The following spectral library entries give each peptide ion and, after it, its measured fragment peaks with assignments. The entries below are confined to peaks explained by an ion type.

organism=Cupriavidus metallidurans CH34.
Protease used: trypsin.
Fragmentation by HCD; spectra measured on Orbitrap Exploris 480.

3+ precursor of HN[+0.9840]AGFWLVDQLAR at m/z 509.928
158.0921	13	y1-NH3
159.0914	95	imm. W
175.1190	49	y1
185.1295	6	internal-LA
185.1656	8	internal-LV-CO
213.1576	6	internal-LV
229.1301	7	y2-NH3
242.1495	7	internal-QL
244.0926	16	internal-DQ
246.1553	12	y2
253.0935	8	b2
324.1295	6	b3
342.2156	7	y3-NH3
343.1596	7	internal-VDQ
357.1759	9	internal-DQL
359.2392	10	y3
381.1553	6	b4
470.2754	12	y4-NH3
487.2983	47	y4
500.2261	12	a5
528.2167	61	b5
584.3107	6	y5-H2O
602.3255	100	y5
686.3075	16	a6
696.2809	5	b6-H2O
701.3954	64	y6
714.2980	58	b6
814.4749	19	y7
827.3893	20	b7
ID confidence: almost certain, 98%

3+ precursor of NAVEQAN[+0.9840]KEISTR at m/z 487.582
158.0922	100	a2
159.0761	10	internal-AN[+0.9840]-CO
169.0615	9	b2-NH3
171.1122	8	internal-AV
175.1182	55	y1
183.1134	9	internal-IS-H2O
186.0875	41	b2
187.0715	12	internal-AN[+0.9840]
200.1024	10	internal-QA
201.1227	18	internal-IS
229.1172	17	internal-VE
240.0979	29	internal-EQ-H2O
244.1280	13	internal-N[+0.9840]K
258.1078	15	internal-EQ
285.1541	16	b3
363.1986	30	y3
367.2162	13	y6++
424.7261	27	y7++
460.2387	14	y8++
476.2812	32	y4
515.2730	18	y9-H2O++
515.7651	47	y9-NH3++
524.2711	10	y9++
579.7900	20	y10-H2O++
580.2847	11	y10-NH3++
588.7980	28	y10++
605.3265	68	y5
638.3230	12	y11++
733.4219	44	y6
831.4136	9	y7-NH3
848.4465	65	y7
919.4824	46	y8
1047.5466	9	y9
ID confidence: almost certain, 99%

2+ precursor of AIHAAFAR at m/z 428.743
110.0712	100	imm. H
112.0868	4	imm. R-NH3
120.0811	7	imm. F
157.1087	1	y1-H2O
157.1334	26	a2
158.0923	4	y1-NH3
175.1188	18	y1
181.1083	11	internal-HA-CO
185.1286	3	b2
209.1031	21	internal-HA
219.1119	2	internal-AF
223.1555	1	internal-IH-CO
229.1299	6	y2-NH3
246.1556	2	y2
251.1508	2	internal-IH
280.1404	4	internal-HAA
290.1497	3	internal-AAF
304.1766	9	b3-H2O
322.1873	13	b3
336.6823	59	y6++
361.1888	2	internal-AAFA
376.1966	6	y3-NH3
393.2261	8	b4
447.2364	2	y4-NH3
464.2605	33	b5
535.2986	70	y5
655.3361	2	y6-NH3
672.3563	27	y6
ID confidence: almost certain, 99%

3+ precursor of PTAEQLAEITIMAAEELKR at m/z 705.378
155.0824	3	internal-TA-H2O
171.1124	20	a2
173.0917	7	internal-TA
175.0902	4	internal-MA-CO
175.1185	30	y1
181.0969	12	b2-H2O
185.1279	5	internal-LA
187.1435	14	internal-IT-CO
197.1281	12	internal-IT-H2O
199.1074	14	b2
201.0865	17	internal-AE
203.0840	5	internal-MA
215.1385	13	internal-IT
217.1368	6	internal-IM-CO
240.0980	3	internal-EQ-H2O
242.1500	4	a3
245.1305	3	internal-IM
252.1338	9	b3-H2O
258.1076	6	internal-EQ
270.1432	5	b3
303.2129	5	y2
314.1696	5	internal-LAE
329.1449	9	internal-AEQ
371.1906	6	a4
373.2149	5	y6++
381.1770	3	b4-H2O
399.1872	14	b4
408.7315	8	y7++
416.2974	8	y3
442.2291	7	internal-AEQL
474.2519	10	y8++
509.2375	3	b5-H2O
527.2445	20	b5
530.7917	4	y9++
545.3397	15	y4
612.3337	4	a6
622.3204	5	b6-H2O
623.2990	3	b6-NH3
640.3287	23	b6
656.3708	3	y5-H2O
674.3842	20	y5
693.3584	5	b7-H2O
711.3666	24	b7
728.3879	3	y6-NH3
745.4198	52	y6
799.4296	4	y7-NH3
812.4124	3	a8
816.4562	87	y7
822.4022	6	b8-H2O
823.3866	5	b8-NH3
840.4079	51	b8
930.4640	4	y8-NH3
947.4963	100	y8
953.4932	13	b9
1036.5281	25	b10-H2O
1054.5400	12	b10
1060.5807	36	y9
1149.6162	4	b11-H2O
1161.6274	46	y10
1274.7092	15	y11
1403.7574	10	y12
1474.7914	12	y13
ID confidence: almost certain, 99%